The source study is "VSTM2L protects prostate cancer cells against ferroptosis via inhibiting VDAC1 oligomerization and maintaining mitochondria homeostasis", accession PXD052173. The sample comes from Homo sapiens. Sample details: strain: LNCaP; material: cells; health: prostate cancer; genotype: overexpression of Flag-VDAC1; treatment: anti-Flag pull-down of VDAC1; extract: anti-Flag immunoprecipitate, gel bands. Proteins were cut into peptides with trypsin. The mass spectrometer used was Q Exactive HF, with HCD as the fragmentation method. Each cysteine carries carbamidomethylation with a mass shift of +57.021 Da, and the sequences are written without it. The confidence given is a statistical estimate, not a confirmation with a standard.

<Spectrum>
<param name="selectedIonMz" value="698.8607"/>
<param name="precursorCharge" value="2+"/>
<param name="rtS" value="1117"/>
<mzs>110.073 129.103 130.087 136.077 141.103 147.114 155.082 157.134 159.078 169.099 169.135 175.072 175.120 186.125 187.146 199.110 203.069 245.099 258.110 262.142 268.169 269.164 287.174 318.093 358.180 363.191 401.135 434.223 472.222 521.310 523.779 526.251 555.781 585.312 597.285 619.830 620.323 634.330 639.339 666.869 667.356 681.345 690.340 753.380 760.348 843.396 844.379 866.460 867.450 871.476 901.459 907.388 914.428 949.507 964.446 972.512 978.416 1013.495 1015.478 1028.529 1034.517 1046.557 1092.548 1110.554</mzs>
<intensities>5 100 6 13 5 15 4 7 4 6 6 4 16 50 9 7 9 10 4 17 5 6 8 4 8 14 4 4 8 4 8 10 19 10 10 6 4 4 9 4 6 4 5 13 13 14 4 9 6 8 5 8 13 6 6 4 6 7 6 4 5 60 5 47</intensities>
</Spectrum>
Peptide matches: {"TGKPM[Oxidation]INLYTDK": "99%"}
Mass error: +0.0 ppm
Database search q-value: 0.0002
Source protein: TATA-binding protein-associated factor 2N (TAF15, Q92804)
Residues: 266-277
Order not fixed by the main ion series: T1-G2
Peak identities: 129.103 -> y1-H2O+, 1046.557 -> y9-CH4SO+, 1110.554 -> y9+, 555.781 -> y9++, 262.142 -> y2+, 147.114 -> y1+, 363.191 -> y3+, 753.380 -> y6+, 136.077 -> Y immonium, 585.312 -> internal-PM[Oxidation]INL, 526.251 -> y4+, 639.339 -> y5+, 866.460 -> y7+, 871.476 -> b8+, 358.180 -> internal-PM[Oxidation]I, 287.174 -> b3+, 472.222 -> internal-PM[Oxidation]IN, 523.779 -> y9-CH4SO++, 1013.495 -> y8+, 949.507 -> y8-CH4SO+, 619.830 -> y10++, 269.164 -> b3-H2O+, 130.087 -> y1-NH3+, 1092.548 -> y9-H2O+, 690.340 -> parent-NH3++, 159.078 -> b2+, 666.869 -> parent-CH4SO++